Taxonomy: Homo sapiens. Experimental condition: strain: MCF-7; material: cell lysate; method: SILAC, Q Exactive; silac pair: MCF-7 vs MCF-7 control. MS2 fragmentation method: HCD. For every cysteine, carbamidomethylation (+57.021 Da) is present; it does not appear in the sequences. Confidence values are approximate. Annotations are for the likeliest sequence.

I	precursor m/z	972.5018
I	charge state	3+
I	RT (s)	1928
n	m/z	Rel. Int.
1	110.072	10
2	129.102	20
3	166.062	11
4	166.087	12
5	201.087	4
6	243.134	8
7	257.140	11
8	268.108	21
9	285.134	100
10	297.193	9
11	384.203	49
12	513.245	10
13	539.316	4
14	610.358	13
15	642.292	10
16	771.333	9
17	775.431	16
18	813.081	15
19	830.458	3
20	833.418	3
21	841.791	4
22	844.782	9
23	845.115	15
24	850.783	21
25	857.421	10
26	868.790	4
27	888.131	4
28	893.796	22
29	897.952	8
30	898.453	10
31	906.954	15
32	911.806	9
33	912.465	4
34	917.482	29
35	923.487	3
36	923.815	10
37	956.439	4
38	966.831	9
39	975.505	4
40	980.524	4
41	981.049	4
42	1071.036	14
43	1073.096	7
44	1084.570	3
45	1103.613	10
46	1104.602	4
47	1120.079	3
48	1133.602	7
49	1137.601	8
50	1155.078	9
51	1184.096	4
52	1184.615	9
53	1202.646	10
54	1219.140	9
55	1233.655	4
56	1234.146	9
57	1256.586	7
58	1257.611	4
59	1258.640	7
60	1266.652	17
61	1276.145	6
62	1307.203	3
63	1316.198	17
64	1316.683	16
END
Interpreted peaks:
166.087 y1 +F
775.431 y7
975.505 y9 +AE
1103.613 y10 +K
830.458 y16^2+
980.524 y19^2+ +GKD
1073.096 y21^2+ +GK
1137.601 y22^2+ +E
1266.652 y24^2+ +EE
1316.198 y25^2+ +V
285.134 b2 +FH
384.203 b3 +V
513.245 b4 +E
642.292 b5 +E
771.333 b6 +E
956.439 b8 +GK
1256.586 b11 +GKD
857.421 b16^2+
906.954 b17^2+ +V
1071.036 b20^2+ +KAE
1155.078 b22^2+ +PA
1219.140 b23^2+ +K
1307.203 y25-H2O^2+
897.952 b17-H2O^2+
257.140 a2
966.831 precursor-NH3^3+
201.087 int. AE
243.134 int. IE
297.193 int. PAK
539.316 int. PAKIE
610.358 int. PAKIEA
110.072 H immonium
898.453 b17-H2O^2+ 13C
Possible peptides:
* FHVEEEGKGKDASGNKVKAEPAKIEAF (confidence 99%)
Formula: C129H203N35O42
Monoisotopic mass: 2914.4825 Da
Error: +0.4 ppm
Intensity explained: 60%
Protein's organism: Homo sapiens
Order not fixed by the main ion series: F1-H2, G7-K8, G9-D11, A12-K16, A19-E20, P21-A22, I24-A26